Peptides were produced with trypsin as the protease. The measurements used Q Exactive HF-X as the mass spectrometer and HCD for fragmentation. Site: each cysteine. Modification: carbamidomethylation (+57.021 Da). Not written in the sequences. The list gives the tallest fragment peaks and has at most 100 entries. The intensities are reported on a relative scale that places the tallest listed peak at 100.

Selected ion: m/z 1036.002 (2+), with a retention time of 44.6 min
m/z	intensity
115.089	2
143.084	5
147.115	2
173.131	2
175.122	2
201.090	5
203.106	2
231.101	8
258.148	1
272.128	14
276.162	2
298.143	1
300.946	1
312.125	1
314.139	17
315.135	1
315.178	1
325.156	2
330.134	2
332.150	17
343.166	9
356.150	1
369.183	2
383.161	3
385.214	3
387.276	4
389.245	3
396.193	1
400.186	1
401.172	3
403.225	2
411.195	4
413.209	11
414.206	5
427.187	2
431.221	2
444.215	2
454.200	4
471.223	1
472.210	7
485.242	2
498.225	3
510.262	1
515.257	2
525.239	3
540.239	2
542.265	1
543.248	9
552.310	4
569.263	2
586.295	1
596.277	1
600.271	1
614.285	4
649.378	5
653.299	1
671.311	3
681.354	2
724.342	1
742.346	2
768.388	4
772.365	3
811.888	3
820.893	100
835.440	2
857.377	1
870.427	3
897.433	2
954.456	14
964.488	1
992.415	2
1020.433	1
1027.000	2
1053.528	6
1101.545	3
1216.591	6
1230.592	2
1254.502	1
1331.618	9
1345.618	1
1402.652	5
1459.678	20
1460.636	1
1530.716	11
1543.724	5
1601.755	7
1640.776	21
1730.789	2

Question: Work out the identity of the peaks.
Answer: y(1) 175.122; y(3) 387.276; y(5) 649.378; y(7) 835.440; y(8) 964.488; y(9) 1101.545; y(10) 1230.592; y(11) 1345.618; y(13) 1543.724; y(13)^2+ 772.365; y(14) 1640.776; y(14)^2+ 820.893; y(15)^2+ 870.427; b(2) 231.101; b(3) 332.150; b(4) 431.221; y(14)-H2O^2+ 811.888; b(3)-H2O 314.139; b(4)-H2O 413.209; b(5)-H2O 510.262; a(2) 203.106; a(4) 403.225; precursor-H2O^2+ 1027.000; int(EA) 201.090; int(PPTD) 411.195; int(PPTDE) 540.239

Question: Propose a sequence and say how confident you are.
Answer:
#1 TETVPPTDEHEADFDIVR (confident)
Looks chimeric with: AAEAEAAGADYVGESEYLEK [z=2] - b(2) 143.084; y(1) 147.115; b(3) 272.128; b(4) 343.166; y(3) 389.245; b(5) 472.210; b(6) 543.248; y(4) 552.310; b(7) 614.285; b(8) 671.311; y(5) 681.354; b(9) 742.346; y(6) 768.388; b(10) 857.377; y(7) 897.433; y(8) 954.456; y(9) 1053.528; y(10) 1216.591; y(11) 1331.618; y(12) 1402.652; y(13) 1459.678; y(14) 1530.716; y(15) 1601.755; y(16) 1730.789